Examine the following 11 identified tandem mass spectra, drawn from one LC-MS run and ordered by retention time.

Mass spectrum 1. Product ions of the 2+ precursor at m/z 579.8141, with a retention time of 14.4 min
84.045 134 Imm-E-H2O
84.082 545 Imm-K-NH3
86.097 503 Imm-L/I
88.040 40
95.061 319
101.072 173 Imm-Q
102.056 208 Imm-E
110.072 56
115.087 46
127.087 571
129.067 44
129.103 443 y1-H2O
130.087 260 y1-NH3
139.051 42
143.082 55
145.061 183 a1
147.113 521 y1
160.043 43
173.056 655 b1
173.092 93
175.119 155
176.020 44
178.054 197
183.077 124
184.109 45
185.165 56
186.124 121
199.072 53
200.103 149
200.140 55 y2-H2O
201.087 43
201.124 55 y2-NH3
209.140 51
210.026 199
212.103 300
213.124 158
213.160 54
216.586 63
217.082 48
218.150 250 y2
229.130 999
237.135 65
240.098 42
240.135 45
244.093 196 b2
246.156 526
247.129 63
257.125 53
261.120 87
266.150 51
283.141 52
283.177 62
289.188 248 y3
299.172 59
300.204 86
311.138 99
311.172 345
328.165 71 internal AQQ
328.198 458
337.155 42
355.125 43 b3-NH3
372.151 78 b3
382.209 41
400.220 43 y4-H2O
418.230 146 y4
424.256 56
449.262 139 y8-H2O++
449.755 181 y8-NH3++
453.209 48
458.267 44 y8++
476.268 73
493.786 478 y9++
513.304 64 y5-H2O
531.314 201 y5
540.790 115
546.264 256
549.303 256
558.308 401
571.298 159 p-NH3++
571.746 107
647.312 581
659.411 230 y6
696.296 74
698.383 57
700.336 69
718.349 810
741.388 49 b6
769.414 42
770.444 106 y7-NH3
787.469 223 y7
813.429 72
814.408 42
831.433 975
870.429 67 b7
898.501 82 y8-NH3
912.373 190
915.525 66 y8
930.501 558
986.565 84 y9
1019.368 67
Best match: [Carbamyl]-EAQQKLEAAK
Probability: 0.90

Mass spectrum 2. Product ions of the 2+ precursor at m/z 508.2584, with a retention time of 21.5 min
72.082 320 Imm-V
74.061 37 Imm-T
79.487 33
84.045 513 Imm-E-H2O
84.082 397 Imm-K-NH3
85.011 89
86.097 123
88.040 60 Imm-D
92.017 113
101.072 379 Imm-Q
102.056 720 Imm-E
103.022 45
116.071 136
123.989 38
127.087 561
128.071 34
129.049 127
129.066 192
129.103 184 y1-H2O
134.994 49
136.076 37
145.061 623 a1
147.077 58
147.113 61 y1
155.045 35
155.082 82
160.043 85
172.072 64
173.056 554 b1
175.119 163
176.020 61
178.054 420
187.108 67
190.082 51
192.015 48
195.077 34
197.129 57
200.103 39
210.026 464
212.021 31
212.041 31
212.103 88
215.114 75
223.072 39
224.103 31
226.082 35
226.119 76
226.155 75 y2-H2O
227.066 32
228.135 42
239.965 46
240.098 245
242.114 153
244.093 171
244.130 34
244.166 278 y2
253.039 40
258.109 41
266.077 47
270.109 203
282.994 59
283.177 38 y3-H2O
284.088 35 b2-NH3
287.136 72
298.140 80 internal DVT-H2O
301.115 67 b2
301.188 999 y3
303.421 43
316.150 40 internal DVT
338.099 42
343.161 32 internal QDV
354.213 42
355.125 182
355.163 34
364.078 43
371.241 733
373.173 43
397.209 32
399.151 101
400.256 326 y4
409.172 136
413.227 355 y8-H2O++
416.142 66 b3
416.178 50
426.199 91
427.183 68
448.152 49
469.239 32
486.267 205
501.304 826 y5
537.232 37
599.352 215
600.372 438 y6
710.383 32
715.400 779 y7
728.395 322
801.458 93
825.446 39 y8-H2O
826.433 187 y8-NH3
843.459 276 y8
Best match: [Carbamyl]-EQDVTVGPK
Probability: 0.90

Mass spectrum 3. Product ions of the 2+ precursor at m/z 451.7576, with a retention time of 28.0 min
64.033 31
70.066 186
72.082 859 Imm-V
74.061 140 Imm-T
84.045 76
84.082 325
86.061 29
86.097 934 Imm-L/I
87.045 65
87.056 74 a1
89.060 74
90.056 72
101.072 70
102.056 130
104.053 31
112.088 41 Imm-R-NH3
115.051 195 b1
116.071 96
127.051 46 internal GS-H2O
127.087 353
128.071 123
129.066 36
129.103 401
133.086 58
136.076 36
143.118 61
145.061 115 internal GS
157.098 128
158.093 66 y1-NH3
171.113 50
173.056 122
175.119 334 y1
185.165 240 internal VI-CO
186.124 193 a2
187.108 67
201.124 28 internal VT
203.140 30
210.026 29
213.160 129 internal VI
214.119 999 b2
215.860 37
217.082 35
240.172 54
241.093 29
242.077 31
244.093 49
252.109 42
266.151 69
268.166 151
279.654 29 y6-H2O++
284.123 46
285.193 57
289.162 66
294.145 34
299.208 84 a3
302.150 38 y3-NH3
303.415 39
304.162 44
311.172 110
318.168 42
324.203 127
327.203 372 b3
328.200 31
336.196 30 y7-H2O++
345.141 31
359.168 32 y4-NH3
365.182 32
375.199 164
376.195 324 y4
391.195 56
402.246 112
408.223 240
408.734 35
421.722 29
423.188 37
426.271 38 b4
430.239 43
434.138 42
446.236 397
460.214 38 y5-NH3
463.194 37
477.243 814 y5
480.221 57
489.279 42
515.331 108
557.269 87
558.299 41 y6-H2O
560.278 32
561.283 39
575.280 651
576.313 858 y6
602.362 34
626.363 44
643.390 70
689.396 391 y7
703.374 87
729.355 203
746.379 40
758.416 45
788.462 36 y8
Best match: [Carbamyl]-AVIVTGSGR
Probability: 0.90

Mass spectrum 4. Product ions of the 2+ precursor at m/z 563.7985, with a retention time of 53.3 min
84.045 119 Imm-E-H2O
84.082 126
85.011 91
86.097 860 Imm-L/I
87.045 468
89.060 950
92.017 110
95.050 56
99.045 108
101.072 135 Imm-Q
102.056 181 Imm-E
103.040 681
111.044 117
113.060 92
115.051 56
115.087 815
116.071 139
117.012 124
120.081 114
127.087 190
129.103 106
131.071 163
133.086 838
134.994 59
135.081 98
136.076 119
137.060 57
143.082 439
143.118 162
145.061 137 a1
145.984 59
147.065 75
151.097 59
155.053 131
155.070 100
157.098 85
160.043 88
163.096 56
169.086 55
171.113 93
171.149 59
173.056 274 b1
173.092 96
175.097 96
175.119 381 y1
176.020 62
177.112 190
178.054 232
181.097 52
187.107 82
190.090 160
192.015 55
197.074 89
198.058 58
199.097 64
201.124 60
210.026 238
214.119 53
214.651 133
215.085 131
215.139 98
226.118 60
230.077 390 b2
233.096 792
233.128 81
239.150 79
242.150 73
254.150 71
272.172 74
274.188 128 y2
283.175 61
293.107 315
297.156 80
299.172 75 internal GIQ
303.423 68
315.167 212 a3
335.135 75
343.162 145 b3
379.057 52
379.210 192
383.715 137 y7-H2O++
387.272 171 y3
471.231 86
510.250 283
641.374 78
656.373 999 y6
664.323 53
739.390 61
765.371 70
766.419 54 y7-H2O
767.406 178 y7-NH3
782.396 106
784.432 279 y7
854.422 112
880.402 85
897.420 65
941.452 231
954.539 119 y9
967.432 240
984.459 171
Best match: [Carbamyl]-EGIQPGDLVR
Probability: 0.90

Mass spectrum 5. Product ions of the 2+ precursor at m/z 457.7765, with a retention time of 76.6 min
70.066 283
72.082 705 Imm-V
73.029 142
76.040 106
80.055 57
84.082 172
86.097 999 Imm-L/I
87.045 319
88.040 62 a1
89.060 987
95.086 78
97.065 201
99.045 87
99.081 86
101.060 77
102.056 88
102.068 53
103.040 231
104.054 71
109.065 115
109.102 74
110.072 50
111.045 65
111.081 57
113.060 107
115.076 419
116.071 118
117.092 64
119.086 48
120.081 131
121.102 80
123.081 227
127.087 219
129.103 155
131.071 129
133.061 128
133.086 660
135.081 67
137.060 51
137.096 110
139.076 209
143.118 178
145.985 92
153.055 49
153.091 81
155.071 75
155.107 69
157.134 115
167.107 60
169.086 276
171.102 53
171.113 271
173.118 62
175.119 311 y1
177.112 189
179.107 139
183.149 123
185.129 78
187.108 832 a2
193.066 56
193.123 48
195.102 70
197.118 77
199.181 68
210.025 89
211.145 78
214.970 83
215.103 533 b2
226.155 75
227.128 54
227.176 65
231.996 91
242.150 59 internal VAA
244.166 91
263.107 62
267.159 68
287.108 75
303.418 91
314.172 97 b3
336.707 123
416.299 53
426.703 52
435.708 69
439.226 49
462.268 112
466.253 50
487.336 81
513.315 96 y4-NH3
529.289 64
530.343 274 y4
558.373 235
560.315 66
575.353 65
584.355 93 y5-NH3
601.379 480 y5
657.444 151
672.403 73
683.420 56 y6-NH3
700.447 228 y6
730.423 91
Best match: DVVAALK[Carbamyl]R
Probability: 0.85
Alternatives: another sequence or form, probability 0.15

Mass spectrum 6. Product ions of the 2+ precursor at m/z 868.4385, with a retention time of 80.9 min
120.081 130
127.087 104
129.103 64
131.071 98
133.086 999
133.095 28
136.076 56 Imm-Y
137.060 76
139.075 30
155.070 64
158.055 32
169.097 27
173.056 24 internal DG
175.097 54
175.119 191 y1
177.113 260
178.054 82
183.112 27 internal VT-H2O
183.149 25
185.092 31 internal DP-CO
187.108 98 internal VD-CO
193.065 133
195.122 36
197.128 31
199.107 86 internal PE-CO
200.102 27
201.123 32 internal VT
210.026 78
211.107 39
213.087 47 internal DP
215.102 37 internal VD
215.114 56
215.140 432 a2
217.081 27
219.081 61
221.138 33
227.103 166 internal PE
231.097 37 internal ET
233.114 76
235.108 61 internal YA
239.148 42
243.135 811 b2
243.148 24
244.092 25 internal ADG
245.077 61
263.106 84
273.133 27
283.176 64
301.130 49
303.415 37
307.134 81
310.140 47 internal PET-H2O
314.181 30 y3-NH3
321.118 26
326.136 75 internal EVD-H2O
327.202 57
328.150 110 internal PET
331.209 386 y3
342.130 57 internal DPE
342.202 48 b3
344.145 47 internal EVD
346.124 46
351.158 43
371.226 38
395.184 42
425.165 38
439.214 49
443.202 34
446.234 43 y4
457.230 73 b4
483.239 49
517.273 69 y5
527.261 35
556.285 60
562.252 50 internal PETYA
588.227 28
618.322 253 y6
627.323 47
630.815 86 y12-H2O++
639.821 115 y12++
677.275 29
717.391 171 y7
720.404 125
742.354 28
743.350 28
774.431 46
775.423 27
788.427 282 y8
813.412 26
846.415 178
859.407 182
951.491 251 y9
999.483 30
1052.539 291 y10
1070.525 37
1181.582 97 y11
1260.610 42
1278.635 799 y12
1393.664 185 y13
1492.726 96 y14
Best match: IEVDPETYAVTADGVR at M+1
Probability: 0.99

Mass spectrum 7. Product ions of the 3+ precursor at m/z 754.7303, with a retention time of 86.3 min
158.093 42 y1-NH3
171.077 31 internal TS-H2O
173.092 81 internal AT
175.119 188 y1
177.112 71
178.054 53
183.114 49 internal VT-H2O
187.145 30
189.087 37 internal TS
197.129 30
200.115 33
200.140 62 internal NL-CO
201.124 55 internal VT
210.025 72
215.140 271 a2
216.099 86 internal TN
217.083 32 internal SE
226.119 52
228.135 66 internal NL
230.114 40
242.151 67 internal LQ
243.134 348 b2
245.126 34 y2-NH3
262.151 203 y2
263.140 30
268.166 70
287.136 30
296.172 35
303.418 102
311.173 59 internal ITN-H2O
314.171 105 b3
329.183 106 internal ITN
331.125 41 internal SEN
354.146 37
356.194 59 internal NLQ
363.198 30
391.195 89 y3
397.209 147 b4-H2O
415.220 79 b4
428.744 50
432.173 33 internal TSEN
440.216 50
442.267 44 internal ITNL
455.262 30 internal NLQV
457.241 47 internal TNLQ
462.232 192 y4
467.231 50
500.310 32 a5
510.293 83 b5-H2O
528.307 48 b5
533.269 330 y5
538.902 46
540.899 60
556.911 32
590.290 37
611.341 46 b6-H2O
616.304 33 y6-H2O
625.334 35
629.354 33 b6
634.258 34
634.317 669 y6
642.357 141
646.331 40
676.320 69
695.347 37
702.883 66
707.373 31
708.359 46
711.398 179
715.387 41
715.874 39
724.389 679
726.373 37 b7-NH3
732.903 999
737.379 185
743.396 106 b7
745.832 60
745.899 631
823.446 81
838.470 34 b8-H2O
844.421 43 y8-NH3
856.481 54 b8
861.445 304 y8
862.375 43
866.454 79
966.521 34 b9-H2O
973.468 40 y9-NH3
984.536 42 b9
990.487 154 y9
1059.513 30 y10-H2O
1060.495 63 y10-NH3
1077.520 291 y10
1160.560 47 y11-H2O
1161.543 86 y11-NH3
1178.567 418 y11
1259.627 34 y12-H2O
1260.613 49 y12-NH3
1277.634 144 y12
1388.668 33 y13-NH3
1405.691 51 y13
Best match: LEATITNLQVTSENLTAAESR at M+1
Probability: 0.99

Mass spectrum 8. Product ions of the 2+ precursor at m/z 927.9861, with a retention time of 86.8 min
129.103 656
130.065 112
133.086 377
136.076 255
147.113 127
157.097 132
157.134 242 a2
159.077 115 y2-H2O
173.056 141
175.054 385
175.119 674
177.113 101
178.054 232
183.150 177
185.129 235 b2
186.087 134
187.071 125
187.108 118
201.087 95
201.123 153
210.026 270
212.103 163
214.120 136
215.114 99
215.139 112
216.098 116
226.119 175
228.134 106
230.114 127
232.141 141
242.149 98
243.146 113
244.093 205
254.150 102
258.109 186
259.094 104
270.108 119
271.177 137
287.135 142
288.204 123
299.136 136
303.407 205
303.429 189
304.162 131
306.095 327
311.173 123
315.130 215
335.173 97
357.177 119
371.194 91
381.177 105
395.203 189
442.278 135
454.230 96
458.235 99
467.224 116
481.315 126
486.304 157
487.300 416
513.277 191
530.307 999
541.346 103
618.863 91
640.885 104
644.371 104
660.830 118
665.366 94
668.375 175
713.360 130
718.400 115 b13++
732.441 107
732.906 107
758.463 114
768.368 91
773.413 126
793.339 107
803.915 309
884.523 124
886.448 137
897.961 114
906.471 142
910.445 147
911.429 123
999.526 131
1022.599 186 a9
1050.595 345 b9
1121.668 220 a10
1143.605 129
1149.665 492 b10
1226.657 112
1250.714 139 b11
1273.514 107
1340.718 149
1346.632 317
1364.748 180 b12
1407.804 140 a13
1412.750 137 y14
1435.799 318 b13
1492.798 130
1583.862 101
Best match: ALEEPIRQIVTNAGGEAS
Probability: 0.85
Alternatives: another sequence or form, probability 0.15

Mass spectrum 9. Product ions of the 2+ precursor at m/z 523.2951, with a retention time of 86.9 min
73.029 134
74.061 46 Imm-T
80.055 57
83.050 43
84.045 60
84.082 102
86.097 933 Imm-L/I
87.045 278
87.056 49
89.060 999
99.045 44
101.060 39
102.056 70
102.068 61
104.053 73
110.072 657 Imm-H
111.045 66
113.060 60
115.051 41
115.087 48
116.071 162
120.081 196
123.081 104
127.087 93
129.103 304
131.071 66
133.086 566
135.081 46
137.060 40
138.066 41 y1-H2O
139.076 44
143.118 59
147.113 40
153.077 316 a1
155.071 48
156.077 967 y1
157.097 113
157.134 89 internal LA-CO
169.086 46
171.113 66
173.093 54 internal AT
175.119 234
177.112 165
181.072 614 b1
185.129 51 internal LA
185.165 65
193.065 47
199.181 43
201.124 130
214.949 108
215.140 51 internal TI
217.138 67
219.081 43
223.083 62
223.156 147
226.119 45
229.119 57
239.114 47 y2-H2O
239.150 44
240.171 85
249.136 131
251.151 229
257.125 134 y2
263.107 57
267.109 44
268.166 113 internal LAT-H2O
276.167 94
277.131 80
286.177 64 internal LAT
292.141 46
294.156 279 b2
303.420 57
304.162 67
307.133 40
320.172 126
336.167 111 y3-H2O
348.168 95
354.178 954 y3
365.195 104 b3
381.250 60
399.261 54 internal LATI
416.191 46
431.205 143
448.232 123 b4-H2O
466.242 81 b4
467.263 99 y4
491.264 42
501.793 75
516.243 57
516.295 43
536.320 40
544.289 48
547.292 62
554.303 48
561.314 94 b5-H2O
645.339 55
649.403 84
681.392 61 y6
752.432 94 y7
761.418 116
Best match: [Carbamyl]-HLATIIPTH
Probability: 0.90

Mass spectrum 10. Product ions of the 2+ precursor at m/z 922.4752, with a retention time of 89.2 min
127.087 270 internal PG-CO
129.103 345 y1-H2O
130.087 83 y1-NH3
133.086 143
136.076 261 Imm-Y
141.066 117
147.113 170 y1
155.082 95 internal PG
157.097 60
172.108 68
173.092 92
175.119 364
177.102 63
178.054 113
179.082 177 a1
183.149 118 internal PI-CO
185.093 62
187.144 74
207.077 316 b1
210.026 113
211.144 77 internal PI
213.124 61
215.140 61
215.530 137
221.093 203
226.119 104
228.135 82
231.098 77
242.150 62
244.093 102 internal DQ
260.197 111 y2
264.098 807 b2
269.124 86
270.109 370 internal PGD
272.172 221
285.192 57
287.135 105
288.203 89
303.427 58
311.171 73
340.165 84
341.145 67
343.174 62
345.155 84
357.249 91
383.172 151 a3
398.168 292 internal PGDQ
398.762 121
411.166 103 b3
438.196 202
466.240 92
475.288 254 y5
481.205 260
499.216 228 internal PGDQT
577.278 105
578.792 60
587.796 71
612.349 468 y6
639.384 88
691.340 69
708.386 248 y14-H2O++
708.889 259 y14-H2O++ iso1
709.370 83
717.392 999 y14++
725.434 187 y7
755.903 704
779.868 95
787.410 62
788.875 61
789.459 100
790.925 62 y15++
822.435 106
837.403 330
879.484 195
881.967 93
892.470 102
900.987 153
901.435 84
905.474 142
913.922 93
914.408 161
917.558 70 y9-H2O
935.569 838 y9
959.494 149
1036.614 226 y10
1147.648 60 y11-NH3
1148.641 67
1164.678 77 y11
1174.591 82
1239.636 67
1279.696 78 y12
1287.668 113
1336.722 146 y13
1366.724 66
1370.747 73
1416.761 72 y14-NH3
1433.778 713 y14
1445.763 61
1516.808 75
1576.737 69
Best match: [Carbamyl]-YGFPGDQTPIIHGSALK
Probability: 0.85
Alternatives: another sequence or form, probability 0.15

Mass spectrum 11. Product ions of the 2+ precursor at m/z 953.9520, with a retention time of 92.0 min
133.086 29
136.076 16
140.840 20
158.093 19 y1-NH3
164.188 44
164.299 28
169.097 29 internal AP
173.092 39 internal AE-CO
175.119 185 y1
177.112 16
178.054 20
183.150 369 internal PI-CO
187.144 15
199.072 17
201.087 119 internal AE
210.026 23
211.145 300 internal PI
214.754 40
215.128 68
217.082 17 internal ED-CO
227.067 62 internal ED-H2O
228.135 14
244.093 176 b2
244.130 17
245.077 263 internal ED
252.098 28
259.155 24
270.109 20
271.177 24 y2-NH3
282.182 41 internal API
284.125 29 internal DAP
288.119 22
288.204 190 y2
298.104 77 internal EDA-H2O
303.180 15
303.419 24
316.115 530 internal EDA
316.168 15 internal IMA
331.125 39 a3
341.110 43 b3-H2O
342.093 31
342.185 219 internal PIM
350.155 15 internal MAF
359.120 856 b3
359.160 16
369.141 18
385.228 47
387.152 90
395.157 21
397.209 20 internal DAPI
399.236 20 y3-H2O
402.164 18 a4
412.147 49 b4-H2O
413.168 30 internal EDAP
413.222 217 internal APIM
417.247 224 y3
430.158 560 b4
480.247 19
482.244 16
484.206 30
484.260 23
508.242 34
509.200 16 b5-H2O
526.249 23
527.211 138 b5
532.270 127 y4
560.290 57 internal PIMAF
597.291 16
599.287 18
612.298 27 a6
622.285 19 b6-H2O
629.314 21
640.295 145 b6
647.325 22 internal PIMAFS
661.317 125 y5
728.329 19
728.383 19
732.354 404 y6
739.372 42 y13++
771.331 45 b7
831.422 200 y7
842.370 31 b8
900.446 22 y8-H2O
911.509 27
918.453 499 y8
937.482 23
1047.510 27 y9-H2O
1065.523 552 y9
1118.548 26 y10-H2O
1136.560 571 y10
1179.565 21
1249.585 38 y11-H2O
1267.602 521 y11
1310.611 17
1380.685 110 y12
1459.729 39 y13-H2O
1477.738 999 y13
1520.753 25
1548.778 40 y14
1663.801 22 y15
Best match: [Carbamyl]-AEDAPIMAFSVAEDELR
Probability: 0.85
Alternatives: another sequence or form, probability 0.15

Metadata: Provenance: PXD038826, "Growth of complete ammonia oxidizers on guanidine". Species: Candidatus Nitrospira inopinata. Proteolytic enzyme: trypsin. Spectra were recorded on Q Exactive HF using HCD fragmentation.